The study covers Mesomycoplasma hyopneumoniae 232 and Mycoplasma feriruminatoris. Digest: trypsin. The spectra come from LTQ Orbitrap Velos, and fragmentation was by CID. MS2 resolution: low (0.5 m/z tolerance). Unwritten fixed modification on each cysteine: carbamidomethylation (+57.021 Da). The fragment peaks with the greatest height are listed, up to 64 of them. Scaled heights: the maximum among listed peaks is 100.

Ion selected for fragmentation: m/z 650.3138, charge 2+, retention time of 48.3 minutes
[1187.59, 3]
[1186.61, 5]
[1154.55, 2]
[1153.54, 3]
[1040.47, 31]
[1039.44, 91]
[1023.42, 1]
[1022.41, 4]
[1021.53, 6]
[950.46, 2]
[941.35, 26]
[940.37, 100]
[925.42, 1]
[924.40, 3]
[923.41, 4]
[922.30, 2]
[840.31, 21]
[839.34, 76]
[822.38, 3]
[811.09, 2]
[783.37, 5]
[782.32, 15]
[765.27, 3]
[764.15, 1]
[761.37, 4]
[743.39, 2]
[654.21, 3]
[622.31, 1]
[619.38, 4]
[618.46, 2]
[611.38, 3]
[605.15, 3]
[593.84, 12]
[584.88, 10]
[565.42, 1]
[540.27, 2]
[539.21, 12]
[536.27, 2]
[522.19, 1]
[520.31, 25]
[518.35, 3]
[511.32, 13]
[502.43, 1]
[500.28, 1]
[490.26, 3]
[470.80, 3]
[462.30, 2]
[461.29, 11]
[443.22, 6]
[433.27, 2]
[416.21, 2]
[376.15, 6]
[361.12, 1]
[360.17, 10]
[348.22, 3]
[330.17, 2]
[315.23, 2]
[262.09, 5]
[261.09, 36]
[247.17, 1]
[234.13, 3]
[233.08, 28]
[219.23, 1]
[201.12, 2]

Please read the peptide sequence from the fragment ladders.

With a charge of 2+, the precursor at m/z 650.3138 amounts to 1298.613 Da as a neutral molecule.

The y series is read from the C-terminus and starts from water plus a proton (19.018):
y2 262.09: +243.07 = possibly D + K/Q, or E + N, or G + W, or R + S (order not shown)
y3 376.15: +114.06 = N
y4 539.21: +163.06 = Y
y5 654.21: +115.00 = D
y6 782.32: +128.11 = K/Q
y7 839.34: +57.02 = G
y8 940.37: +101.03 = T
y9 1039.44: +99.07 = V
y10 1186.61: +147.17 = F
Step from the final y ion to the whole peptide (MH+): 113.01 = L/I

b series, reading in from the N-terminus, initial value a proton (1.007):
b2 261.09: +260.08 = possibly E + M, or F + L/I, or L/I + M(+15.99), or P + Y (order not shown)
b3 360.17: +99.08 = V
b4 461.29: +101.12 = T
b5 518.35: +57.06 = G
b7 761.37: +243.02 = possibly D + K/Q, or E + N, or G + W, or R + S (order not shown)
b8 924.40: +163.03 = Y
b10 1153.54: +229.14 = possibly D + N, or K/Q + T (order not shown)
Gap from the last b ion to MH+ - H2O: 128.07 = K/Q

Across the two ladders, b 1153.54 to the complement of y 262.09: 115.00 = D

The assignment is IFVTGQDYNDK, and calculation gives its mass as 1298.614 Da. The ladders do not distinguish L from I or K from Q.

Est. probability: 0.99
Assigned peaks: 233.08: a2; 261.09: b2; 262.09: y2; 360.17: b3; 361.12: b3 M+1; 376.15: y3; 443.22: b4-H2O; 461.29: b4; 462.30: b4 M+1; 470.80: y8(2+); 490.26: a5; 500.28: b5-H2O; 511.32: y9-H2O(2+); 518.35: b5; 520.31: y9(2+); 539.21: y4; 540.27: y4 M+1; 584.88: y10-H2O(2+); 593.84: y10(2+); 654.21: y5; 743.39: b7-H2O; 761.37: b7; 765.27: y6-NH3; 782.32: y6; 783.37: y6 M+1; 822.38: y7-NH3; 839.34: y7; 840.31: y7 M+1; 922.30: y8-H2O; 923.41: y8-NH3; 924.40: b8; 925.42: b8 M+1; 940.37: y8; 941.35: y8 M+1; 1039.44: y9; 1040.47: y9 M+1; 1153.54: b10; 1154.55: b10 M+1; 1186.61: y10; 1187.59: y10 M+1